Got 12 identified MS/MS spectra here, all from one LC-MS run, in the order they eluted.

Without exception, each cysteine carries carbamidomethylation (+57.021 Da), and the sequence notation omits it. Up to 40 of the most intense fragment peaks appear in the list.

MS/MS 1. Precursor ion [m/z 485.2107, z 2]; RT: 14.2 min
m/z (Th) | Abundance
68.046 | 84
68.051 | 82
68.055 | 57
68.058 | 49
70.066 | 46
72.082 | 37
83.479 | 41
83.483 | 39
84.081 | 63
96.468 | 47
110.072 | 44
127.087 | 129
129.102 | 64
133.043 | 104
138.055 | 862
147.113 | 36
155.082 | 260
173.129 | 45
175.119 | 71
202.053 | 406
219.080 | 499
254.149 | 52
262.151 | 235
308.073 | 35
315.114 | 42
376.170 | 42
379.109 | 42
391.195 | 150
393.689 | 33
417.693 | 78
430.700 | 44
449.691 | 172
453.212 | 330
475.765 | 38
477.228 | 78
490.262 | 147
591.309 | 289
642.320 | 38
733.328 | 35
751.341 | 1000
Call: AM(ox)CTVESR, probability 99%
Fragment assignments: V immonium at 72.082; C(cam) immonium at 133.043; b2-CH4SO at 155.082; y1 at 175.119; b2 at 219.080; y2 at 262.151; internal-M(ox)C at 308.073; b3-CH4SO at 315.114; y6²⁺ at 376.170; b3 at 379.109; y3 at 391.195; y7-CH4SO²⁺ at 417.693; y7²⁺ at 449.691; parent-CH4SO²⁺ at 453.212; y4 at 490.262; y5 at 591.309; y6-H2O at 733.328; y6 at 751.341

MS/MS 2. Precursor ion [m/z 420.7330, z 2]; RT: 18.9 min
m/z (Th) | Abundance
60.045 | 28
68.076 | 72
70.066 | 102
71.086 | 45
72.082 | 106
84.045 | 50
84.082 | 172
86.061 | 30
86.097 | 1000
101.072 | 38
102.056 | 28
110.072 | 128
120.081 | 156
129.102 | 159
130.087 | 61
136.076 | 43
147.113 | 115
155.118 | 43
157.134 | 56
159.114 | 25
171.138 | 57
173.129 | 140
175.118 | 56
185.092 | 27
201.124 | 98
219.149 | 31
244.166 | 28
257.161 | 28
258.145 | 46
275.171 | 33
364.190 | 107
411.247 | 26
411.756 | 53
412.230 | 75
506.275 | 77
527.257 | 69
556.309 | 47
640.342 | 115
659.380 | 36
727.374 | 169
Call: LSIDHQK, probability 99%
Fragment assignments: S immonium at 60.045; Q-NH3 immonium at 84.045; K-NH3 immonium at 84.082; L/I immonium at 86.097; Q immonium at 101.072; H immonium at 110.072; y1-H2O at 129.102; y1-NH3 at 130.087; y1 at 147.113; a2 at 173.129; b2 at 201.124; y2-H2O at 257.161; y2-NH3 at 258.145; y2 at 275.171; y6²⁺ at 364.190; y3 at 412.230; y4 at 527.257; y5 at 640.342; y6 at 727.374

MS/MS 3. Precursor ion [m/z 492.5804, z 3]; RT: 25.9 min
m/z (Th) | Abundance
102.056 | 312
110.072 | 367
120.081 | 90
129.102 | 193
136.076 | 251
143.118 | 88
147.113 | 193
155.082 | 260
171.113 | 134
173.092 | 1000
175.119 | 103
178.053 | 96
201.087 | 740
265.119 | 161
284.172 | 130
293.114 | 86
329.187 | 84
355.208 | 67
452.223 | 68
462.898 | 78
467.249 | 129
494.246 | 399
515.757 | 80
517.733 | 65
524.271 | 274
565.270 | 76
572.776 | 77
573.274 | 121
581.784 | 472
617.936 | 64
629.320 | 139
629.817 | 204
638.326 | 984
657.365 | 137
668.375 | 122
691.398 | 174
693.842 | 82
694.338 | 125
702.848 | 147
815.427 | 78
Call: AEIDNHQAELAHK, probability 99%
Fragment assignments: E immonium at 102.056; H immonium at 110.072; y1-H2O at 129.102; y1 at 147.113; a2 at 173.092; b2 at 201.087; y2 at 284.172; y3 at 355.208; y8²⁺ at 467.249; y9-NH3²⁺ at 515.757; y9²⁺ at 524.271; y10-H2O²⁺ at 572.776; y10-NH3²⁺ at 573.274; y10²⁺ at 581.784; y11-H2O²⁺ at 629.320; y11-NH3²⁺ at 629.817; y11²⁺ at 638.326; y6 at 668.375; y12-H2O²⁺ at 693.842; y12-NH3²⁺ at 694.338; y12²⁺ at 702.848

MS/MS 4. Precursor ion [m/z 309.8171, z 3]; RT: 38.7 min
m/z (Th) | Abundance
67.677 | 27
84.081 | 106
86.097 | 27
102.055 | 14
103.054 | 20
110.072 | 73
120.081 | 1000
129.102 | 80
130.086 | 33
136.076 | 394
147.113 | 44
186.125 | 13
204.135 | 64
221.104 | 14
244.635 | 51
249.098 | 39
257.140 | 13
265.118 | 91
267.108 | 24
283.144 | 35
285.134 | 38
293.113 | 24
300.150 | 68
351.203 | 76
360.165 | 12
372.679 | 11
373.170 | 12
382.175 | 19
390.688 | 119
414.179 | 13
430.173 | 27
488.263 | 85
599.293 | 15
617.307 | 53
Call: FYEHFGK, probability 99%
Fragment assignments: K-NH3 immonium at 84.081; E immonium at 102.055; H immonium at 110.072; F immonium at 120.081; y1-H2O at 129.102; y1-NH3 at 130.086; Y immonium at 136.076; y1 at 147.113; y2-H2O at 186.125; y2 at 204.135; y4²⁺ at 244.635; internal-EH-H2O at 249.098; internal-HF-CO at 257.140; internal-YE-CO at 265.118; internal-EH at 267.108; a2 at 283.144; internal-HF at 285.134; internal-YE at 293.113; y5-H2O²⁺ at 300.150; y3 at 351.203; y6-NH3²⁺ at 382.175; y6²⁺ at 390.688; internal-EHF at 414.179; internal-YEH at 430.173; y4 at 488.263; y5-H2O at 599.293; y5 at 617.307

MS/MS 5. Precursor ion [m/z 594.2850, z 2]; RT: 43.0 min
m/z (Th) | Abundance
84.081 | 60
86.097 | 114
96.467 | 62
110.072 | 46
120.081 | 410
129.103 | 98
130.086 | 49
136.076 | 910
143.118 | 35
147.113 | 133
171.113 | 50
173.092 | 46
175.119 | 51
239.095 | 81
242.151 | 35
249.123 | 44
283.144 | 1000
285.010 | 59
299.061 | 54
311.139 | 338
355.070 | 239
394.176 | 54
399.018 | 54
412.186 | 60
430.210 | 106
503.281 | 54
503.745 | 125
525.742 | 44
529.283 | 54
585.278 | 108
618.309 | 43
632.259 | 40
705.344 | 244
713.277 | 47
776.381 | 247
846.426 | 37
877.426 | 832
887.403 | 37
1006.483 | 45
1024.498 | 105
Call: YFTASDEQVK, probability 99%
Fragment assignments: K-NH3 immonium at 84.081; F immonium at 120.081; y1-H2O at 129.103; y1-NH3 at 130.086; Y immonium at 136.076; y1 at 147.113; internal-TA at 173.092; internal-FT at 249.123; a2 at 283.144; b2 at 311.139; b3-H2O at 394.176; b3 at 412.186; y8-H2O²⁺ at 430.210; y4 at 503.281; y9-H2O²⁺ at 503.745; parent-H2O²⁺ at 585.278; y5 at 618.309; y6 at 705.344; y7 at 776.381; y8 at 877.426; y9-H2O at 1006.483; y9 at 1024.498

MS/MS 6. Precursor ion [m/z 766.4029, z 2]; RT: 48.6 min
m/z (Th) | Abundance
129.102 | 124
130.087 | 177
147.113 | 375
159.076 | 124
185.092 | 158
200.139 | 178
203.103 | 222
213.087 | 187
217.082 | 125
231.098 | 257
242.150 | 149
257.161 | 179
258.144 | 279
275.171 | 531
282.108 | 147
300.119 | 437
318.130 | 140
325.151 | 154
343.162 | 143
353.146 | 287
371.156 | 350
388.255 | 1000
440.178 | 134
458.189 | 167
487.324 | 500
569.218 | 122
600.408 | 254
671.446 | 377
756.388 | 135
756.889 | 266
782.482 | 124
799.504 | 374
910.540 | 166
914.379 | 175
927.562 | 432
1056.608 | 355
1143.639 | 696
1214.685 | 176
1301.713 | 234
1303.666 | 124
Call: ETSASEQQALVIQK, probability 99%
Fragment assignments: y1-H2O at 129.102; y1-NH3 at 130.087; y1 at 147.113; internal-SA at 159.076; a2 at 203.103; b2-H2O at 213.087; internal-SE at 217.082; b2 at 231.098; internal-IQ at 242.150; y2-H2O at 257.161; y2-NH3 at 258.144; y2 at 275.171; b3-H2O at 300.119; b3 at 318.130; b4-H2O at 371.156; y3 at 388.255; b5-H2O at 458.189; y4 at 487.324; y5 at 600.408; y6 at 671.446; y7-NH3 at 782.482; y7 at 799.504; y8-NH3 at 910.540; b9-H2O at 914.379; y8 at 927.562; y9 at 1056.608; y10 at 1143.639; y11 at 1214.685; y12 at 1301.713

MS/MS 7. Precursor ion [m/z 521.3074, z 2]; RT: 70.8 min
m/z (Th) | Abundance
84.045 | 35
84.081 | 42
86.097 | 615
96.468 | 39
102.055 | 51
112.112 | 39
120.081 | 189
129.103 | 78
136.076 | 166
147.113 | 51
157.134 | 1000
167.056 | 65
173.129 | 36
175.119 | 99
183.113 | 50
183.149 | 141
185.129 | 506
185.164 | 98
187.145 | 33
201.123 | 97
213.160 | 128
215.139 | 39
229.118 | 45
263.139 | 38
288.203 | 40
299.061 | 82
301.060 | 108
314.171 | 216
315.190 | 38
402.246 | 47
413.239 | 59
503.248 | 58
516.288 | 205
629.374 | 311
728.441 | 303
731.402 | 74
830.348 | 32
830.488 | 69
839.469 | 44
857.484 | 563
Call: AIEVLNNLR, probability 99%
Fragment assignments: E-H2O immonium at 84.045; L/I immonium at 86.097; E immonium at 102.055; a2 at 157.134; y1 at 175.119; b2 at 185.129; internal-VL-CO at 185.164; internal-EV-CO at 201.123; internal-VL at 213.160; internal-EV at 229.118; y2 at 288.203; b3 at 314.171; y5²⁺ at 315.190; y3 at 402.246; b4 at 413.239; y4 at 516.288; y5 at 629.374; y6 at 728.441; y7-H2O at 839.469; y7 at 857.484

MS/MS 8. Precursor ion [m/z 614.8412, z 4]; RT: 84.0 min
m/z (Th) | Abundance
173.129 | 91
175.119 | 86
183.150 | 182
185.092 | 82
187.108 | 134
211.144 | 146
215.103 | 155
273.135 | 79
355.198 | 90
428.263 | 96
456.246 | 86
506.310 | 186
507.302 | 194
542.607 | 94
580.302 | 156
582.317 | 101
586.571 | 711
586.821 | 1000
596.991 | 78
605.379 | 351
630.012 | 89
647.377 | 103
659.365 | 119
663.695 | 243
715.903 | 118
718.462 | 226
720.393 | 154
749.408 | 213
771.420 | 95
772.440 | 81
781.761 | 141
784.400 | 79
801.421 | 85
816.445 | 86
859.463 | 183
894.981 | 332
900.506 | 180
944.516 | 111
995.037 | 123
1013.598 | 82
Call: LPSGLTVASAEHNGPVAHLVLAFR, probability 99%
Fragment assignments: y1 at 175.119; a2 at 183.150; internal-PS at 185.092; b2 at 211.144; b4 at 355.198; y7²⁺ at 428.263; y4 at 506.310; b18³⁺ at 580.302; y23⁴⁺ at 586.571; y23⁴⁺+i at 586.821; y17³⁺ at 596.991; y5 at 605.379; y18³⁺ at 630.012; y12²⁺ at 647.377; y19³⁺ at 663.695; y13²⁺ at 715.903; y6 at 718.462; y21³⁺ at 720.393; y22³⁺ at 749.408; y14-H2O²⁺ at 771.420; y23³⁺ at 781.761; b17²⁺ at 801.421; y16²⁺ at 859.463; y17²⁺ at 894.981; y18²⁺ at 944.516; y19²⁺ at 995.037
Further peaks fit a co-eluting peptide: DVLGALHTFVR [z=2] - b2 at 215.103; b5 at 456.246; y5 at 659.365; y8 at 900.506; y9 at 1013.598

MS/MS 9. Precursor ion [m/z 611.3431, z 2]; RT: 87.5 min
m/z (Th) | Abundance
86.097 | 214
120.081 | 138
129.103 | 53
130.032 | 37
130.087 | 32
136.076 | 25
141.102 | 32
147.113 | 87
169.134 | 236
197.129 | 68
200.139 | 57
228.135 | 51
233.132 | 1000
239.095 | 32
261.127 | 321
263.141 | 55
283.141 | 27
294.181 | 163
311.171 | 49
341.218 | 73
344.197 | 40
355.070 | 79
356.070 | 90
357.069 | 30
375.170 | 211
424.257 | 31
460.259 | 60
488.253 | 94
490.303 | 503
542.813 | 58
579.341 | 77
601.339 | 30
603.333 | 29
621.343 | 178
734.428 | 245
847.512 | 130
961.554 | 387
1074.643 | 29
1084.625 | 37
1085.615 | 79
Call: M(ox)INILMPVFK, probability 99%
Fragment assignments: L/I immonium at 86.097; F immonium at 120.081; y1-H2O at 129.103; y1-NH3 at 130.087; y1 at 147.113; b2-CH4SO at 197.129; internal-IN-CO at 200.139; internal-IN at 228.135; a2 at 233.132; b2 at 261.127; y2 at 294.181; b3-CH4SO at 311.171; internal-INI at 341.218; internal-PVF at 344.197; b3 at 375.170; y7²⁺ at 424.257; a4 at 460.259; b4 at 488.253; y4 at 490.303; parent-CH4SO²⁺ at 579.341; b5 at 601.339; y5 at 621.343; y6 at 734.428; y7 at 847.512; y8 at 961.554; y9 at 1074.643

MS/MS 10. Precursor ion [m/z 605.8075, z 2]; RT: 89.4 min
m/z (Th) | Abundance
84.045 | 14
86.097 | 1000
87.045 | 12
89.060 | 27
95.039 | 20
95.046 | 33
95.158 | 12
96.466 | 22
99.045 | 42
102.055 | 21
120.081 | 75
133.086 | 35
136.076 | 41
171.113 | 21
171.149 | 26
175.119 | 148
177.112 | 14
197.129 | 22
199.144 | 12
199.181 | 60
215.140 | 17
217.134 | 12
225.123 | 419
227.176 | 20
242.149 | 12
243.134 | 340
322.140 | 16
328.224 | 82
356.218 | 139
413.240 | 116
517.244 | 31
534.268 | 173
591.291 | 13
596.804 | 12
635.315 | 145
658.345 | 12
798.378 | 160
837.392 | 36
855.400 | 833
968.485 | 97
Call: (ac)-SLIGYTPFDR, probability 99%
Fragment assignments: L/I immonium at 86.097; a1 at 102.055; F immonium at 120.081; Y immonium at 136.076; internal-IG at 171.113; y1 at 175.119; internal-LI-CO at 199.181; a2 at 215.140; b2-H2O at 225.123; internal-LI at 227.176; b2 at 243.134; internal-GYT at 322.140; a3 at 328.224; b3 at 356.218; b4 at 413.240; y4-NH3 at 517.244; y4 at 534.268; parent-H2O²⁺ at 596.804; y5 at 635.315; y6 at 798.378; y7-H2O at 837.392; y7 at 855.400; y8 at 968.485

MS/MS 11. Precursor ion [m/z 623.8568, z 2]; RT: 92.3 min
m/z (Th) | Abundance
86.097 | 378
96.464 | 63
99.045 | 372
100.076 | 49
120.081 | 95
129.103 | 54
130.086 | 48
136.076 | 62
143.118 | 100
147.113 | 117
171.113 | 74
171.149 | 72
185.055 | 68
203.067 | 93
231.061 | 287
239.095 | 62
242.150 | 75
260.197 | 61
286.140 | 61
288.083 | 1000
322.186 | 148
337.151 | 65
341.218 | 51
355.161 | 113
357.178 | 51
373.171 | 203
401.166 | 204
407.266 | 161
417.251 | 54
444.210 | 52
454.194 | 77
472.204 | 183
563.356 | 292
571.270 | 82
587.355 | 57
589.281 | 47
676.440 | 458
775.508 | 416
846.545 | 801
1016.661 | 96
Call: DDGLAVIGVFIK, probability 99%
Fragment assignments: L/I immonium at 86.097; F immonium at 120.081; y1-H2O at 129.103; y1-NH3 at 130.086; internal-GL-CO at 143.118; y1 at 147.113; internal-GL at 171.113; a2 at 203.067; b2 at 231.061; internal-GLA at 242.150; y2 at 260.197; internal-DGL at 286.140; b3 at 288.083; internal-GLAV at 341.218; internal-DGLA at 357.178; a4 at 373.171; b4 at 401.166; y3 at 407.266; internal-IGVF at 417.251; a5 at 444.210; b5-H2O at 454.194; b5 at 472.204; y5 at 563.356; b6 at 571.270; y6 at 676.440; y7 at 775.508; y8 at 846.545

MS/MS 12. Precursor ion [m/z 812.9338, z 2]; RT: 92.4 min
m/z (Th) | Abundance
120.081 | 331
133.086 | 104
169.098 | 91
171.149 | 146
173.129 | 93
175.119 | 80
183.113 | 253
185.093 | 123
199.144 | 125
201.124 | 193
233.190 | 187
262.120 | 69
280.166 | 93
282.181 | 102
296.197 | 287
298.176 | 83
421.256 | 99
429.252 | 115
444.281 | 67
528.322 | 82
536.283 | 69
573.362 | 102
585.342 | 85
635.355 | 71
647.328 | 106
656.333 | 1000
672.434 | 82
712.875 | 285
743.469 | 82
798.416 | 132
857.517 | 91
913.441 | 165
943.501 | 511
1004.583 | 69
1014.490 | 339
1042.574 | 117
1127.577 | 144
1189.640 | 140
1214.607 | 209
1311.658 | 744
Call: VTLPSLTDYVDVFR, probability 99%
Fragment assignments: F immonium at 120.081; a2 at 173.129; y1 at 175.119; b2-H2O at 183.113; internal-PS at 185.093; b2 at 201.124; internal-LPS-H2O at 280.166; b3-H2O at 296.197; internal-LPS at 298.176; y3 at 421.256; y4 at 536.283; y5 at 635.355; y11-H2O²⁺ at 647.328; y11²⁺ at 656.333; y12²⁺ at 712.875; y6 at 798.416; y7 at 913.441; y8 at 1014.490; y9 at 1127.577; y10 at 1214.607; y11 at 1311.658

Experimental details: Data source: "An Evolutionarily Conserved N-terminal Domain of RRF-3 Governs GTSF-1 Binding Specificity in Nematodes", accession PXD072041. The study's record names Caenorhabditis briggsae and Pristionchus pacificus. The study tests whether the nematode GTSF-1 binds the RNA-dependent RNA polymerase RRF-3, rather than PIWI, across nematode species, and maps the binding domain. Immunoprecipitation with mass spectrometry of GTSF-1 from gravid adult lysates of C. briggsae and P. pacificus was compared with rabbit IgG control pull-downs or gtsf-1 deletion animals, with 4 biological replicates. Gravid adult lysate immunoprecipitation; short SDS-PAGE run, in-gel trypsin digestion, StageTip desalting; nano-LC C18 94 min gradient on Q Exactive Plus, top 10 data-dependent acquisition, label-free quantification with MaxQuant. Sample details: material: whole animals (gravid adults); genotype: wild type; treatment: IgG control (rabbit IgG); time: adult; extract: immunoprecipitation. The digest was prepared with trypsin. Recorded with HCD fragmentation (instrument: Q Exactive Plus).